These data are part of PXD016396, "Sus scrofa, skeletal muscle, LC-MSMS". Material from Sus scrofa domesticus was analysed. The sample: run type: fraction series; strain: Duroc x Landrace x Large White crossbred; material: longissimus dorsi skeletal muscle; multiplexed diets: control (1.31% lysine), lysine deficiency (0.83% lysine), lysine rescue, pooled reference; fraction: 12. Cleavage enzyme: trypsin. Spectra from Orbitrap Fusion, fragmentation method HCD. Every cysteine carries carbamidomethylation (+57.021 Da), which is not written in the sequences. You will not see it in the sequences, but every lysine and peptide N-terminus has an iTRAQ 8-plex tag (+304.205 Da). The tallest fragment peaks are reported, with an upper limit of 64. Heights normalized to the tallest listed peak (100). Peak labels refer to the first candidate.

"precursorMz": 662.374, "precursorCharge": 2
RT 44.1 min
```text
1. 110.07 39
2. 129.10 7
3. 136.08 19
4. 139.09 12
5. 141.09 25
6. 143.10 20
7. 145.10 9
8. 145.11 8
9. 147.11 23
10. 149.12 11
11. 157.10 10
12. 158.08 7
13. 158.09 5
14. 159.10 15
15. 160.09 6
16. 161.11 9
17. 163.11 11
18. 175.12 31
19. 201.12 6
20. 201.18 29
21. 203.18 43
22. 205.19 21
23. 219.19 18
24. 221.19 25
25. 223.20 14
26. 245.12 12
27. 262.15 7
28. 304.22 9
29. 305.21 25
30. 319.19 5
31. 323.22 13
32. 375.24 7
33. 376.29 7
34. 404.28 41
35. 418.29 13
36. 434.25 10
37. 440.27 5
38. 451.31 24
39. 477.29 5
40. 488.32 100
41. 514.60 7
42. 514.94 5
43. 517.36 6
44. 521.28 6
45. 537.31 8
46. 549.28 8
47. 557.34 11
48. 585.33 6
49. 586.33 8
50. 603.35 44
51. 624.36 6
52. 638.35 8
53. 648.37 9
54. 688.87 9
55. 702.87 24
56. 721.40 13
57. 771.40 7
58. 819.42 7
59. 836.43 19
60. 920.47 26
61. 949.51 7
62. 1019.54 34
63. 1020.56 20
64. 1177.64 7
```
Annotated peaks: 175.12 = y1 | 262.15 = y2 | 375.24 = y3 | 488.32 = y4 | 603.35 = y5 | 819.42 = y7 | 920.47 = y8 | 404.28 = b1 | 721.40 = b4 | 836.43 = b5 | 949.51 = b6 | 158.09 = y1-NH3 | 245.12 = y2-NH3 | 585.33 = y5-H2O | 586.33 = y5-NH3 | 376.29 = a1
Call: VTTDN[Deamidated]LLSR, firm, 99%
Elemental formula: C49[13C]7H98N15[15N]O20 | Explained intensity: 34% | Bond coverage: 7 of 8 | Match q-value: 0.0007 | Order taken from the database: T3-D4